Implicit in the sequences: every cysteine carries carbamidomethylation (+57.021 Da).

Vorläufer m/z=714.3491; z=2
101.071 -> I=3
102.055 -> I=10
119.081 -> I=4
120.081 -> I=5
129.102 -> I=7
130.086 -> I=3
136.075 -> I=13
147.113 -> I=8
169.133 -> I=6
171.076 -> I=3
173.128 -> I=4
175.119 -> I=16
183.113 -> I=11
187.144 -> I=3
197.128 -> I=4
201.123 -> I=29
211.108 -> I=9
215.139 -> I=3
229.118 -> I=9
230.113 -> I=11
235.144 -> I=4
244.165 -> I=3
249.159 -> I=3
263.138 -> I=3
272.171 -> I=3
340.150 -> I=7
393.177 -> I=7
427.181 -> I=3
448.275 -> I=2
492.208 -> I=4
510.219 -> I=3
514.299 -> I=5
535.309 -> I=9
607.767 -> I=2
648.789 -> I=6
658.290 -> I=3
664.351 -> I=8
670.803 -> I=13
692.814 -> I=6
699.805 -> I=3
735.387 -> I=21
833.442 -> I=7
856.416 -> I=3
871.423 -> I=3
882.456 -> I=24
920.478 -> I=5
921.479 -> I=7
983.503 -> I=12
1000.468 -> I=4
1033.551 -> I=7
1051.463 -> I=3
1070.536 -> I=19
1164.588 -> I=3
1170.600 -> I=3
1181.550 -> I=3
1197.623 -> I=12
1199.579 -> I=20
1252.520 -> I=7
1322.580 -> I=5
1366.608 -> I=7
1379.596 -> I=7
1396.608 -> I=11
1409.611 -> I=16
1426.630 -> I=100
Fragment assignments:
mz,ion
102.055,a1
120.081,immonium F
129.102,y1-H2O
130.086,y1-NH3
147.113,y1
201.123,a2
211.108,b2-H2O
229.118,b2
340.150,b3-H2O
427.181,b4-H2O
448.275,y4
535.309,y5
664.351,y6
735.387,y7
882.456,y8
983.503,y9
1070.536,y10
1199.579,y11
Suggested sequence: EVESTFAESTSLK
Confidence: almost certain
Other candidates: nothing close
Share of listed intensity explained: 36%

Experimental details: The origin of the sample is Nicotiana benthamiana. The sample: material: leaf nuclear fractions and isolated Cajal bodies; extract: fluorescence-activated sorted nuclei and particles, crosslink reversed; method: label-free, Orbitrap Exploris 480, top20 HCD; pooled peak list. Proteolysis was carried out with trypsin. These are deconvoluted peaks, so an ion of higher charge, the precursor included, can appear at its 1+ m/z.